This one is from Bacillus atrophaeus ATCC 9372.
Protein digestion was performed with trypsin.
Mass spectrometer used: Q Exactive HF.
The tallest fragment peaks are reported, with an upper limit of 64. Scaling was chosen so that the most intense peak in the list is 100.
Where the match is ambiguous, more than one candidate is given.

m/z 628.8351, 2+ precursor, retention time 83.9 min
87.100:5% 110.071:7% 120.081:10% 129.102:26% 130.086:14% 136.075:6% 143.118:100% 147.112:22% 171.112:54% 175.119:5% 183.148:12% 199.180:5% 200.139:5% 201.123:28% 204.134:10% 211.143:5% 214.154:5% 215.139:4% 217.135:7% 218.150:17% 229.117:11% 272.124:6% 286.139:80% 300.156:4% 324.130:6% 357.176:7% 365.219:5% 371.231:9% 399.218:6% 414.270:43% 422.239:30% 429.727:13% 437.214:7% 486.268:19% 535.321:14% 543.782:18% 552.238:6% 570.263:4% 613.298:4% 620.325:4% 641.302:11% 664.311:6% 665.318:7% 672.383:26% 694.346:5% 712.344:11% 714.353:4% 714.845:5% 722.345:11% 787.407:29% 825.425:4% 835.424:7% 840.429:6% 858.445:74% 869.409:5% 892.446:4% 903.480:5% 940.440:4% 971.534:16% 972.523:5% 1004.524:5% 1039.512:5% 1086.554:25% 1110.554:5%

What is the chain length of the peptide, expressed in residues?
Length: 12 residues.

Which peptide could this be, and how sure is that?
{"GLDIADHIGFAK": 0.99}

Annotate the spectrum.
110.07 = imm(H) | 120.08 = imm(F) | 129.10 = y1-H2O | 130.09 = y1-NH3 | 143.12 = a2 | 147.11 = y1 | 171.11 = b2 | 200.14 = y2-H2O | 201.12 = y2-NH3 | 218.15 = y2 | 229.12 = LD internal | 286.14 = b3 | 300.16 = DIA internal | 324.13 = ADH internal | 365.22 = y3 | 371.23 = a4 | 399.22 = b4 | 422.24 = y4 | 429.73 = y8 2+ | 437.21 = IADH internal | 486.27 = y9 2+ | 535.32 = y5 | 543.78 = y10 2+ | 620.33 = p-NH3 2+ | 672.38 = y6 | 694.35 = a7 | 722.35 = b7 | 787.41 = y7 | 835.42 = b8 | 840.43 = y8-H2O | 858.45 = y8 | 892.45 = b9 | 971.53 = y9 | 1039.51 = b10 | 1086.55 = y10 | 1110.55 = b11